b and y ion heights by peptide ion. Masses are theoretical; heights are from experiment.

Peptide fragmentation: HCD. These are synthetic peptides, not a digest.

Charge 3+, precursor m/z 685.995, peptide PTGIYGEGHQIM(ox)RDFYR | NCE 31
BEGIN PEAKS
mz 175.119 intensity 8 y1
mz 199.108 intensity 25 b2
mz 256.129 intensity 28 b3
mz 369.213 intensity 16 b4
mz 485.251 intensity 14 y3
mz 532.277 intensity 2 b5
mz 641.311 intensity 2 y9^2
mz 669.822 intensity 13 y10^2
mz 734.344 intensity 4 y11^2
mz 762.854 intensity 45 y12^2
mz 844.386 intensity 100 y13^2
mz 900.928 intensity 11 y14^2
mz 929.439 intensity 92 y15^2
mz 979.963 intensity 66 y16^2
END PEAKS

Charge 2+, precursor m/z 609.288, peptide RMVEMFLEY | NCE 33
BEGIN PEAKS
mz 182.081 intensity 54 y1
mz 311.124 intensity 5 y2
mz 387.217 intensity 2 b3
mz 424.208 intensity 2 y3
mz 516.260 intensity 18 b4
mz 647.300 intensity 47 b5
mz 794.369 intensity 100 b6
mz 907.453 intensity 64 b7
mz 1036.495 intensity 48 b8
END PEAKS

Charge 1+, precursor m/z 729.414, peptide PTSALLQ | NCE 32
BEGIN PEAKS
mz 147.076 intensity 30 y1
mz 199.108 intensity 16 b2
mz 260.160 intensity 21 y2
mz 286.140 intensity 16 b3
mz 357.177 intensity 100 b4
mz 470.261 intensity 71 b5
mz 583.345 intensity 22 b6
END PEAKS

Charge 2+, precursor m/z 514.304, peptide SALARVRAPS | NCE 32
BEGIN PEAKS
mz 159.076 intensity 20 b2
mz 203.103 intensity 40 y2
mz 377.738 intensity 60 b7^2
mz 470.788 intensity 100 y9^2
mz 499.299 intensity 20 b5
mz 529.309 intensity 20 y5
END PEAKS

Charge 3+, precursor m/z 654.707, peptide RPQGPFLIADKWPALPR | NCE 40
BEGIN PEAKS
mz 175.119 intensity 42 y1
mz 254.161 intensity 5 b2
mz 268.651 intensity 3 b5^2
mz 272.172 intensity 21 y2
mz 277.176 intensity 8 y5^2
mz 342.185 intensity 3 b6^2
mz 382.220 intensity 2 b3
mz 385.256 intensity 6 y3
mz 398.727 intensity 8 b7^2
mz 439.241 intensity 11 b4
mz 455.269 intensity 3 b8^2
mz 456.293 intensity 11 y4
mz 553.346 intensity 100 y5
mz 683.362 intensity 29 b6
mz 705.388 intensity 3 b12^2
mz 739.425 intensity 23 y6
mz 796.446 intensity 29 b7
mz 867.520 intensity 11 y7
mz 909.531 intensity 8 b8
mz 980.568 intensity 6 b9
mz 982.547 intensity 8 y8
mz 1053.584 intensity 6 y9
mz 1095.595 intensity 18 b10
mz 1223.690 intensity 5 b11
END PEAKS

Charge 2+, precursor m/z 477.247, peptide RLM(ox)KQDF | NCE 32
BEGIN PEAKS
mz 166.086 intensity 71 y1
mz 270.192 intensity 17 b2
mz 281.113 intensity 59 y2
mz 337.194 intensity 29 b5^2
mz 394.708 intensity 100 b6^2
mz 409.172 intensity 8 y3
mz 417.228 intensity 63 b3
mz 537.267 intensity 8 y4
mz 545.323 intensity 76 b4
mz 673.381 intensity 34 b5
mz 788.408 intensity 14 b6
END PEAKS

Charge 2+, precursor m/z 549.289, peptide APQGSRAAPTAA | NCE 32
BEGIN PEAKS
mz 161.092 intensity 32 y2
mz 169.097 intensity 34 b2
mz 359.193 intensity 43 y4
mz 370.196 intensity 18 b8^2
mz 418.722 intensity 10 b9^2
mz 469.246 intensity 50 b10^2
mz 504.765 intensity 34 b11^2
mz 513.770 intensity 100 y11^2
mz 668.347 intensity 21 b7
mz 739.385 intensity 57 b8
mz 801.421 intensity 61 y9
mz 929.480 intensity 51 y10
mz 937.485 intensity 28 b10
END PEAKS

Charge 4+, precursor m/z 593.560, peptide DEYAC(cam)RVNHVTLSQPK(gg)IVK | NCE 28
BEGIN PEAKS
mz 147.113 intensity 17 y1
mz 245.077 intensity 17 b2
mz 246.181 intensity 12 y2
mz 349.732 intensity 35 y5^2
mz 359.265 intensity 8 y3
mz 573.243 intensity 16 b9^2
mz 601.403 intensity 9 y4
mz 622.777 intensity 20 b10^2
mz 631.688 intensity 4 y15^3
mz 673.301 intensity 22 b11^2
mz 698.456 intensity 100 y5
mz 709.721 intensity 15 y17^3
mz 729.843 intensity 16 b12^2
mz 773.359 intensity 38 b13^2
mz 837.389 intensity 18 b14^2
mz 913.547 intensity 5 y7
mz 1008.420 intensity 4 b8
END PEAKS

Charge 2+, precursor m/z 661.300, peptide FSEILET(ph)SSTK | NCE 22
BEGIN PEAKS
mz 147.113 intensity 3 y1
mz 235.108 intensity 37 b2
mz 248.160 intensity 5 y2
mz 335.193 intensity 5 y3
mz 364.150 intensity 48 b3
mz 422.225 intensity 10 y4
mz 423.186 intensity 3 y7^2
mz 477.234 intensity 39 b4
mz 544.250 intensity 15 y9^2
mz 587.766 intensity 9 y10^2
mz 590.318 intensity 17 b5
mz 603.239 intensity 17 y5
mz 719.361 intensity 8 b6
mz 732.281 intensity 47 y6
mz 845.365 intensity 100 y7
mz 958.449 intensity 51 y8
mz 1087.492 intensity 35 y9
mz 1174.524 intensity 15 y10
END PEAKS

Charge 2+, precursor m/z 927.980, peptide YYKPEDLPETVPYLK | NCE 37
BEGIN PEAKS
mz 147.113 intensity 14 y1
mz 260.197 intensity 34 y2
mz 327.134 intensity 5 b2
mz 423.260 intensity 9 y3
mz 455.221 intensity 40 b7^2
mz 520.313 intensity 100 y4
mz 619.381 intensity 7 y5
mz 681.324 intensity 7 b5
mz 720.429 intensity 6 y6
mz 764.917 intensity 1 y13^2
mz 796.351 intensity 2 b6
mz 849.472 intensity 1 y7
mz 909.435 intensity 6 b7
mz 946.524 intensity 21 y8
mz 1059.609 intensity 4 y9
mz 1174.635 intensity 2 y10
mz 1236.578 intensity 2 b10
mz 1303.678 intensity 2 y11
mz 1400.731 intensity 10 y12
END PEAKS

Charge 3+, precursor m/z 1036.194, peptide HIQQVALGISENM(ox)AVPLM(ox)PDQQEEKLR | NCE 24
BEGIN PEAKS
mz 251.150 intensity 30 b2
mz 606.336 intensity 20 b5
mz 677.373 intensity 20 b6
mz 719.361 intensity 40 b13^2
mz 750.380 intensity 100 y12^2
mz 754.880 intensity 20 b14^2
mz 790.457 intensity 30 b7
mz 847.478 intensity 10 b8
mz 960.562 intensity 40 b9
mz 1030.493 intensity 50 y17^2
mz 1142.580 intensity 40 y9
mz 1251.122 intensity 10 y22^2
mz 1428.715 intensity 20 y25^2
mz 1499.752 intensity 80 y12
mz 1607.821 intensity 30 b15
END PEAKS

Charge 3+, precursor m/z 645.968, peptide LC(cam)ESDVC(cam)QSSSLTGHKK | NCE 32
BEGIN PEAKS
mz 147.113 intensity 10 y1
mz 274.122 intensity 44 b2
mz 275.208 intensity 11 y2
mz 403.165 intensity 4 b3
mz 412.267 intensity 5 y3
mz 469.288 intensity 14 y4
mz 570.336 intensity 20 y5
mz 605.224 intensity 13 b5
mz 616.806 intensity 28 y11^2
mz 666.340 intensity 24 y12^2
mz 683.420 intensity 9 y6
mz 704.292 intensity 14 b6
mz 723.854 intensity 21 y13^2
mz 767.370 intensity 64 y14^2
mz 770.452 intensity 15 y7
mz 831.891 intensity 100 y15^2
mz 857.484 intensity 28 y8
mz 911.907 intensity 79 y16^2
mz 944.516 intensity 56 y9
mz 1072.575 intensity 20 y10
mz 1232.605 intensity 27 y11
END PEAKS

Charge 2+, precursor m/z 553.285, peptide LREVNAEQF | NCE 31
BEGIN PEAKS
mz 166.086 intensity 36 y1
mz 270.192 intensity 17 b2
mz 294.145 intensity 17 y2
mz 306.677 intensity 4 b5^2
mz 342.195 intensity 9 b6^2
mz 399.235 intensity 12 b3
mz 406.717 intensity 12 b7^2
mz 470.746 intensity 2 b8^2
mz 498.303 intensity 13 b4
mz 612.346 intensity 30 b5
mz 683.383 intensity 57 b6
mz 707.336 intensity 4 y6
mz 812.426 intensity 100 b7
mz 940.485 intensity 34 b8
END PEAKS